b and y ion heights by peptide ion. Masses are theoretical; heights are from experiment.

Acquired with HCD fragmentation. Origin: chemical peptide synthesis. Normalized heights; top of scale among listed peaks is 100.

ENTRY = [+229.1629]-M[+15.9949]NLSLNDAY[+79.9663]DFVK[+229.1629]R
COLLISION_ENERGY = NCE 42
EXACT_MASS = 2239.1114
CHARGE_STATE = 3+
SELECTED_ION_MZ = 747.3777
#ProductMz, I, Ion
175.119, 55, y1
266.692, 10, y2(2+)
316.226, 8, y3(2+)
377.206, 8, b1
389.760, 100, y4(2+)
447.274, 8, y5(2+)
491.249, 11, b2
532.377, 7, y2
568.789, 3, y6(2+)
604.307, 60, y7(2+)
631.445, 4, y3
661.821, 8, y8(2+)
691.365, 7, b4
718.842, 10, y9(2+)
775.384, 7, y10(2+)
778.514, 18, y4
804.449, 4, b5
818.900, 8, y11(2+)
875.442, 3, y12(2+)
893.541, 6, y5
932.464, 5, y13(2+)
1033.519, 6, b7
1207.607, 6, y7
1322.634, 4, y8
1436.677, 4, y9
1549.761, 3, y10
1636.793, 3, y11
$$$$

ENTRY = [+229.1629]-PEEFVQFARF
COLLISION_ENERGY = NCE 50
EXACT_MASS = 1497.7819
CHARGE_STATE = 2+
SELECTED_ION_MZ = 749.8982
#ProductMz, I, Ion
166.086, 5, y1
322.187, 6, y2
327.223, 2, b1
393.224, 14, y3
456.266, 37, b2
540.293, 4, y4
585.308, 100, b3
668.352, 1, y5
732.377, 61, b4
767.420, 9, y6
831.445, 16, b5
914.488, 3, y7
959.504, 5, b6
1043.531, 2, y8
$$$$

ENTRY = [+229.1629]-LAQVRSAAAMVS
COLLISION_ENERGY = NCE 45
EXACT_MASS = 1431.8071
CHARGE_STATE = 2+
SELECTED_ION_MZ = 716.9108
#ProductMz, I, Ion
106.050, 4, y1
205.118, 14, y2
343.254, 52, b1
414.291, 49, b2
442.779, 7, b6(2+)
478.298, 15, b7(2+)
513.817, 36, b8(2+)
542.350, 100, b3
549.335, 36, b9(2+)
614.855, 6, b10(2+)
641.418, 39, b4
664.390, 2, b11(2+)
792.403, 4, y8
891.472, 2, y9
955.589, 3, b7
1019.530, 2, y10
1026.626, 7, b8
1090.567, 9, y11
1097.663, 8, b9
1228.703, 3, b10
$$$$

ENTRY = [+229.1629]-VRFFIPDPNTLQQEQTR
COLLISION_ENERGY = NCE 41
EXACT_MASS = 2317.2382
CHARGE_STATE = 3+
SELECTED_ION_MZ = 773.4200
#ProductMz, I, Ion
175.119, 71, y1
243.174, 100, b2(2+)
276.167, 20, y2
316.708, 29, b3(2+)
329.239, 37, b1
390.242, 51, b4(2+)
404.225, 37, y3
446.784, 18, b5(2+)
485.340, 34, b2
495.310, 11, b6(2+)
533.268, 21, y4
552.824, 93, b7(2+)
601.350, 9, b8(2+)
632.408, 19, b3
658.372, 12, b9(2+)
661.326, 28, y5
779.477, 52, b4
789.385, 34, y6
892.561, 25, b5
902.469, 26, y7
989.613, 3, b6
1003.517, 19, y8
1104.640, 58, b7
1117.560, 10, y9
1214.612, 46, y10
1426.692, 3, y12
$$$$

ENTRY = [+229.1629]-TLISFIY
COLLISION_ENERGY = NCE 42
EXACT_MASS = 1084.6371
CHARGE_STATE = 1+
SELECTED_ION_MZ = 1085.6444
#ProductMz, I, Ion
182.081, 1, y1
331.218, 100, b1
444.302, 66, b2
557.386, 26, b3
644.418, 21, b4
791.486, 2, b5
$$$$

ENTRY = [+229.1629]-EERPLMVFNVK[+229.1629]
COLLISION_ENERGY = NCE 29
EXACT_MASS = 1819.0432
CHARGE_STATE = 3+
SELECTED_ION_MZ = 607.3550
#ProductMz, I, Ion
322.682, 53, b3(2+)
359.213, 24, b1
368.731, 16, y4(2+)
376.276, 100, y1
475.344, 60, y2
488.255, 13, b2
493.271, 44, b6(2+)
542.805, 67, b7(2+)
589.387, 92, y3
616.339, 47, b8(2+)
666.905, 29, y9(2+)
673.360, 60, b9(2+)
722.895, 31, b10(2+)
731.426, 52, y10(2+)
736.456, 68, y4
835.524, 32, y5
1176.701, 16, y8
$$$$

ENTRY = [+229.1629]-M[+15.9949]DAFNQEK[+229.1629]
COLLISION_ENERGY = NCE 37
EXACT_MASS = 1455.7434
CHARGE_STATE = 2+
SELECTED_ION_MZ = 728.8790
#ProductMz, I, Ion
376.276, 100, y1
377.206, 14, b1
492.233, 31, b2
505.318, 48, y2
563.270, 11, b3
633.377, 39, y3
710.338, 16, b4
747.420, 60, y4
824.381, 6, b5
894.488, 48, y5
952.440, 5, b6
965.525, 91, y6
1080.552, 52, y7
$$$$

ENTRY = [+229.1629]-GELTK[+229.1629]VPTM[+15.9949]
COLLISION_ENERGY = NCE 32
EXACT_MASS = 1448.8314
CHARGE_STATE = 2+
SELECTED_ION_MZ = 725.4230
#ProductMz, I, Ion
166.053, 3, y1
267.101, 3, y2
287.192, 2, b1
364.154, 13, y3
416.234, 11, b2
463.222, 2, y4
494.316, 35, b5(2+)
529.318, 7, b3
543.850, 100, b6(2+)
592.376, 4, b7(2+)
630.366, 7, b4
642.900, 30, b8(2+)
820.480, 2, y5
921.528, 3, y6
987.624, 15, b5
1034.612, 2, y7
1086.692, 22, b6
$$$$

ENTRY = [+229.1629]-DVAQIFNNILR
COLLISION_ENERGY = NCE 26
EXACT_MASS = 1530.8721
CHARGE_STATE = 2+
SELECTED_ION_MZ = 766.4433
#ProductMz, I, Ion
175.119, 90, y1
288.203, 16, y2
345.197, 100, b1
401.287, 9, y3
444.266, 87, b2
445.266, 7, y7(2+)
515.303, 62, b3
629.373, 13, y5
643.361, 59, b4
756.445, 80, b5
776.441, 62, y6
889.525, 37, y7
903.514, 33, b6
1017.584, 58, y8
1088.621, 85, y9
1131.600, 26, b8
1187.690, 71, y10
1244.684, 26, b9
1357.768, 48, b10
$$$$

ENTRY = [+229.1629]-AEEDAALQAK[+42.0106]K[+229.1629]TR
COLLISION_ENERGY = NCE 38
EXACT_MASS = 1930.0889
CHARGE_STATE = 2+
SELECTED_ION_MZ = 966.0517
#ProductMz, I, Ion
175.119, 29, y1
276.167, 10, y2
301.207, 30, b1
430.250, 39, b2
559.292, 18, b3
629.396, 31, y9(2+)
633.424, 13, y3
674.319, 100, b4
745.357, 21, b5
751.430, 10, y11(2+)
803.530, 9, y4
816.394, 32, b6
828.472, 19, b11(2+)
874.567, 13, y5
878.996, 14, b12(2+)
929.478, 15, b7
1002.626, 14, y6
1057.536, 21, b8
1115.710, 19, y7
1128.573, 11, b9
1186.747, 13, y8
1257.784, 60, y9
1372.811, 15, y10
1501.854, 20, y11
$$$$

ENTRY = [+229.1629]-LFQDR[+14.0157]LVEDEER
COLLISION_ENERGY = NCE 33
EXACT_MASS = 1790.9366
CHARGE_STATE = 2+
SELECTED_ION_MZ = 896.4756
#ProductMz, I, Ion
175.119, 79, y1
304.162, 95, y2
343.254, 33, b1
433.204, 100, y3
490.323, 17, b2
530.275, 38, y8(2+)
548.231, 25, y4
558.342, 4, b7(2+)
587.789, 6, y9(2+)
618.381, 9, b3
622.864, 5, b8(2+)
651.818, 7, y10(2+)
677.274, 3, y5
680.377, 26, b9(2+)
725.352, 12, y11(2+)
733.408, 100, b4
744.898, 5, b10(2+)
776.342, 8, y6
809.420, 22, b11(2+)
889.426, 12, y7
903.525, 7, b5
1016.609, 2, b6
1059.543, 26, y8
1174.570, 4, y9
1244.720, 13, b8
1359.747, 66, b9
1488.790, 27, b10
1617.832, 21, b11
$$$$